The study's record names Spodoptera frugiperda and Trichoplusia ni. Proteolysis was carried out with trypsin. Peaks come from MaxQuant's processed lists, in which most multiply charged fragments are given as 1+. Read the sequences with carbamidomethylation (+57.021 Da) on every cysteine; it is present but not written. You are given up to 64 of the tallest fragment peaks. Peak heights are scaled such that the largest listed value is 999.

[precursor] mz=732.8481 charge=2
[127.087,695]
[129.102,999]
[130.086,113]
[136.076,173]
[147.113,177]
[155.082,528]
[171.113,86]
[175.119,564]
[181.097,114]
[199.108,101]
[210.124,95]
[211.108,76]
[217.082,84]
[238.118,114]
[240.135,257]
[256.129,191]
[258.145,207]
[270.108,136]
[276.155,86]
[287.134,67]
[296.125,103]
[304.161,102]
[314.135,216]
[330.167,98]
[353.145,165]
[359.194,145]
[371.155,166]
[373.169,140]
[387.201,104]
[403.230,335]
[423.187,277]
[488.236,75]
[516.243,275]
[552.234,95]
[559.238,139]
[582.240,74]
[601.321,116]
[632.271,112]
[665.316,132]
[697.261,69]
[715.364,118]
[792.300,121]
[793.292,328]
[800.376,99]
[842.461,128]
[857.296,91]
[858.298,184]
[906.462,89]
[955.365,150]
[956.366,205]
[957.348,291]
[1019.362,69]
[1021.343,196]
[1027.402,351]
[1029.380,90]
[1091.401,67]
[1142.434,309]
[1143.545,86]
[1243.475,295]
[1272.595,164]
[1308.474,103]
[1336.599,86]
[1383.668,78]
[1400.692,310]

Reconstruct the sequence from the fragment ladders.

The precursor is at m/z 732.8481, its charge is 2+, and its neutral mass is 1463.682 Da.

y fragments, read from the C-terminus, starting with one water and one proton (19.018):
y1 147.113: +128.095 = K
y2 276.155: +129.042 = E
y3 423.187: +147.032 = M(+15.99)
y4 552.234: +129.047 = E
y5 665.316: +113.082 = L/I
y7 906.462: +241.146 = a gap that fits L/I + Q (order open)
y(n) 1336.599: +430.137 = a stretch of undetermined residues
Delta (MH+ - last y): 128.09 = K

Reading the b ions from the N-terminus, with a proton (1.007) as the start:
b2 258.145: +257.138 = a gap that fits E + K, or R + T (order open)
b3 373.169: +115.024 = D
b(n) 559.238: +186.069 = a gap that fits W, or A + D, or E + G (order open)
b(n) 800.376: +241.138 = a gap that fits L/I + Q (order open)

b 258.145 plus y 1336.599 differs from the neutral mass plus two protons by 129.05 = E

Combined: KED[186.069][241.138]LEM[Oxidation]EK. These steps give only the mass of each gap. Leu and Ile weigh the same, so both are written L.

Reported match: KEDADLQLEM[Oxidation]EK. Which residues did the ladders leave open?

AD accounts for the 186.069 gap (calc. 186.064).
LQ accounts for the 241.138 gap (calc. 241.143).
Peptide mass: 1463.681 Da (calculated).

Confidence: 99%
Ions assigned:
147.113 y1 +K
276.155 y2 +E
423.187 y3 +M[Oxidation]
552.234 y4 +E
665.316 y5 +L
906.462 y7 +LQ
1336.599 y11
258.145 b2 +KE
373.169 b3 +D
559.238 b5 +AD
800.376 b7 +LQ
129.102 y1-H2O
130.086 y1-NH3
359.194 y3-CH4SO
488.236 y4-CH4SO
601.321 y5-CH4SO
842.461 y7-CH4SO
1143.545 y10-CH4SO
1272.595 y11-CH4SO
240.135 b2-H2O